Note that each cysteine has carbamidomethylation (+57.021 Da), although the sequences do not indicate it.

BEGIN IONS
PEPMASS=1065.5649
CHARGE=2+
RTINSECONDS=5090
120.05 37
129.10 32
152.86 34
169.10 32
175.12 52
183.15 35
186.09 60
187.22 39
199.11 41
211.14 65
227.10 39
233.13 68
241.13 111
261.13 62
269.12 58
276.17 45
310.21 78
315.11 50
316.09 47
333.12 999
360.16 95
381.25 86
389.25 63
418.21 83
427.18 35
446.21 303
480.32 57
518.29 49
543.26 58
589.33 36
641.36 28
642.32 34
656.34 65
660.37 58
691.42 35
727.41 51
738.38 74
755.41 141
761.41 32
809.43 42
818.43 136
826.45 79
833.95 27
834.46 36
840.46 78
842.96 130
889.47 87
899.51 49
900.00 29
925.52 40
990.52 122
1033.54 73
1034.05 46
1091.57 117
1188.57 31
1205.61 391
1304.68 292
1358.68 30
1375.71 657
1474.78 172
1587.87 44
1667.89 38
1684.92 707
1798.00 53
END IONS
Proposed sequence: NAM(+15.99)LPLVAVNTTAGTAAELTR
Probability correct: 99%
Lower-ranked matches: none found
PTMs: oxidation on M3; Elemental formula: C90H156N26O31S; Calculated mass: 2129.1151 Da; Backbone bonds with an ion: 19 of 20; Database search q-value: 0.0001; Species: Marchantia polymorpha; Measured neutral mass: 2129.115 Da; Residues whose order the peaks leave open: N1-A2
What each peak is: y1 (175.12) | y2 (276.17) | y3 (389.25) | y4 (518.29) | y5 (589.33) | y6 (660.37) | y7 (761.41) | y8 (818.43) | y9 (889.47) | y10 (990.52) | y11 (1091.57) | y12 (1205.61) | y13 (1304.68) | y14 (1375.71) | y15 (1474.78) | y16 (1587.87) | y17 (1684.92) | y17 2+ (842.96) | y18 (1798.00) | y18 2+ (899.51) | b2 (186.09) | b3 (333.12) | b4 (446.21) | b5 (543.26) | b6 (656.34) | b7 (755.41) | b8 (826.45) | b9 (925.52) | y12-NH3 (1188.57) | y14-NH3 (1358.68) | y17-NH3 (1667.89) | y17-H2O 2+ (833.95) | b3-CH4SO (269.12) | b3-H2O (315.11) | b3-NH3 (316.09) | b7-NH3 (738.38) | a4 (418.21) | a7 (727.41) | internal LP-CO (183.15) | internal LP (211.14) | internal M(+15.99)L-CO (233.13) | internal M(+15.99)L (261.13) | internal PLV (310.21) | internal PLVA (381.25) | internal PLVAV (480.32)

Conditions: Organism of origin: Marchantia polymorpha. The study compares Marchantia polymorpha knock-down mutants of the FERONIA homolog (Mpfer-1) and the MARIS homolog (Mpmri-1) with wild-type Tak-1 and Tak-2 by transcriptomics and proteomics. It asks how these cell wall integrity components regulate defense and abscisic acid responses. Experimental condition: run type: fraction series; material: thallus with rhizoids; pooled conditions: Tak-1, Tak-2, Mpfer-1, Mpmri-1; extract: strong cation exchange fractionation; fraction: SCX fraction 5. Protease for the digest: trypsin. Tandem mass spectra were obtained on Q Exactive Plus by means of HCD fragmentation.